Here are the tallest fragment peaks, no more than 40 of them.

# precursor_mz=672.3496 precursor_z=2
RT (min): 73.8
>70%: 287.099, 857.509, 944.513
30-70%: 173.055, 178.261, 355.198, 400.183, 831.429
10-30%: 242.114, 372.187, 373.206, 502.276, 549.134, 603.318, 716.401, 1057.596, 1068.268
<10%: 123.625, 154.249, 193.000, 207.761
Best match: [+43.0058]-ENIIDLTNVNR
Reliability: probable
PTMs: carbamylation on the N-terminus
Elemental formula: C55H94N18O21
Share of listed intensity explained: 60%
Bonds covered: 7 of 10
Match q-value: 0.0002
Order taken from the database: N8-R11
Explained peaks:
944.513  y8
287.099  b2
831.429  y7
173.055  b1
400.183  b3
716.401  y6
372.187  a3
603.318  y5
502.276  y4
1057.596  y9

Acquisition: The sample was sourced from Mus musculus. 80S monosomes isolated; proteins extracted in urea buffer, trypsin digested, desalted on tC18 Sep-Pak; nanoLC (Easy-nLC 1200, PepMap C18 trap and 25 cm analytical column) coupled to Orbitrap Fusion Lumos. Recorded for this sample: material: liver; time: adult; extract: 80S ribosome (monosome) proteins. The protease here was trypsin. The instrument was Orbitrap Fusion Lumos, and the fragmentation method was HCD.